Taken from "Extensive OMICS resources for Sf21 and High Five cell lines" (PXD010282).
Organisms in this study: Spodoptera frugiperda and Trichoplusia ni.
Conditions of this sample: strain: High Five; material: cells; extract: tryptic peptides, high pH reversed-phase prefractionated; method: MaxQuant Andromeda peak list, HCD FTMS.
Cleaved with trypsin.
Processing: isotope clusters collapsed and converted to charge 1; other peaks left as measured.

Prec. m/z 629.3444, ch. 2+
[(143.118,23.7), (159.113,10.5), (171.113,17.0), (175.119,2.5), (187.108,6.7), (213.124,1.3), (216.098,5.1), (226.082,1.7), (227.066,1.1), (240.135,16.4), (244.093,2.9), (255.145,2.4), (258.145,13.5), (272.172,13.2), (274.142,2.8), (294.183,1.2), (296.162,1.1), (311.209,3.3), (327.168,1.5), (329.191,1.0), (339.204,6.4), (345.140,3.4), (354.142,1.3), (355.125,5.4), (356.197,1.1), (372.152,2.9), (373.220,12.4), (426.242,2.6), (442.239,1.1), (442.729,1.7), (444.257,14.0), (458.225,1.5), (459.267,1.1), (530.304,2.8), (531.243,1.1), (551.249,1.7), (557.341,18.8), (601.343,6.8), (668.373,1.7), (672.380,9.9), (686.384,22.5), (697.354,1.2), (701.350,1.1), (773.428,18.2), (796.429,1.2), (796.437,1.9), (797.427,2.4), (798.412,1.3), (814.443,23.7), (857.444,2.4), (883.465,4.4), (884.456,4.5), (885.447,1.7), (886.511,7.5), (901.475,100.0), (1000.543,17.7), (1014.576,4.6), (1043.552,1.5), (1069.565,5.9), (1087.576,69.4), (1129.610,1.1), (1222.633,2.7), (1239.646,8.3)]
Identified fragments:
| m/z | ion |
|---|---|
| 175.119 | y1 +R |
| 272.172 | y2 +P |
| 373.220 | y3 +T |
| 444.257 | y4 +A |
| 557.341 | y5 +L |
| 686.384 | y6 +E |
| 901.475 | y8 +SQ |
| 1000.543 | y9 +V |
| 1087.576 | y10 +S |
| 171.113 | b2 +AV |
| 258.145 | b3 +S |
| 701.350 | b7 |
| 255.145 | y2-NH3 |
| 356.197 | y3-NH3 |
| 668.373 | y6-H2O |
| 883.465 | y8-H2O |
| 884.456 | y8-NH3 |
| 442.239 | y8-H2O++ |
| 442.729 | y8-NH3++ |
| 1069.565 | y10-H2O |
| 240.135 | b3-H2O |
| 339.204 | b4-H2O |
| 143.118 | a2 |
| 159.113 | VS-CO internal |
| 187.108 | VS internal |
| 216.098 | SQ internal |
| 274.142 | SVS internal |
| 345.140 | SQE internal |
| 458.225 | SQEL internal |
Top candidate: AVSVSQELATPR [secure, 99%]
Calculated monoisotopic mass: 1256.6725 Da | Error: +1.4 ppm